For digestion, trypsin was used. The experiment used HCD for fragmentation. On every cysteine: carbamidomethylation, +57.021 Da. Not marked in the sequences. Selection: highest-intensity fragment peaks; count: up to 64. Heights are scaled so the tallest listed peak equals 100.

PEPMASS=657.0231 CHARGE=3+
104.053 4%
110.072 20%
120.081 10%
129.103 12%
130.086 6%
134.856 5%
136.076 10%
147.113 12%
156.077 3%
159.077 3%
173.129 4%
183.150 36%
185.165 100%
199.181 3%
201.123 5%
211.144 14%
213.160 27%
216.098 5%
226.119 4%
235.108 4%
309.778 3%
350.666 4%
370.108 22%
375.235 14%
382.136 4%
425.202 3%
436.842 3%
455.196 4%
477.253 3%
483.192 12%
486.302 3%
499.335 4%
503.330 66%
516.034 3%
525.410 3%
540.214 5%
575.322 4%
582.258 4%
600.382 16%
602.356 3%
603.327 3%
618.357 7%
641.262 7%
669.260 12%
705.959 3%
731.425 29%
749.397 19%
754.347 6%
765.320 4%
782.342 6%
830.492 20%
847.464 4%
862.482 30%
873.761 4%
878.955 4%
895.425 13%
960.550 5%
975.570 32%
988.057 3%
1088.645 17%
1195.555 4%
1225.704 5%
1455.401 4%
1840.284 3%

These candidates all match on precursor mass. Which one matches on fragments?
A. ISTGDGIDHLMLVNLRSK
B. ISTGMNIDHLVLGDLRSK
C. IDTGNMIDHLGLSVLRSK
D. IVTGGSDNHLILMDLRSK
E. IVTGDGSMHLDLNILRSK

D fits best. A count of matched b and y ions gives 4 for A, 4 for B, 2 for C, 10 for D and 4 for E.

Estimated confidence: 99%
Peak identities:
185.165	a2
503.330	y4
975.570	y8
862.482	y7
213.160	b2
110.072	imm H
749.397	y6
1088.645	y9
147.113	y1
129.103	y1-18
618.357	y5
130.086	y1-17
216.098	internal-TGG
201.123	internal-VT
1225.704	y10
878.955	y16(2+)
173.129	internal-VT-28
104.053	imm M
486.302	y4-17
159.077	internal-TG